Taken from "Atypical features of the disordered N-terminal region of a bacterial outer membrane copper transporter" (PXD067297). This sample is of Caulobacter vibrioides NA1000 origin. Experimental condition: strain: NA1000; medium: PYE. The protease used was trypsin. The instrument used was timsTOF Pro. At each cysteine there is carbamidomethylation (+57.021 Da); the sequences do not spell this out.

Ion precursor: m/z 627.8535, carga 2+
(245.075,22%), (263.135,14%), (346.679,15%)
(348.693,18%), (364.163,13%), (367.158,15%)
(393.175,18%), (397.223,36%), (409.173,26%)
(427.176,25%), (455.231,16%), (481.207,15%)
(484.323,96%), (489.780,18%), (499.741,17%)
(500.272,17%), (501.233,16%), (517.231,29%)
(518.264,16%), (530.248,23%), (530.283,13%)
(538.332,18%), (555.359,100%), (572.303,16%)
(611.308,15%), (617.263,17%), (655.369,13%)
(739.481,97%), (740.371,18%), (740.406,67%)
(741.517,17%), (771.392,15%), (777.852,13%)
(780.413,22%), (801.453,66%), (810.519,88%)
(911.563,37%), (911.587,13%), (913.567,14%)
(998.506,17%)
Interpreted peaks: {"y_5": 555.36, "y_7": 739.48, "y_4": 484.32, "y_8": 810.52, "y_9": 911.56, "b_4-18": 427.18, "b_2": 245.08, "y_5-17": 538.33, "b_8": 771.39, "b_6-18": 611.31}
Sequences that fit:
1. EDVTALAAPVLR: confident
Modified residues: none
Molecular formula: C55H95N15O18
Theoretical neutral mass: 1253.6980 Da
Error: -4.4 ppm
Intensity explained: 45%
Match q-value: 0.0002
Organism: Caulobacter vibrioides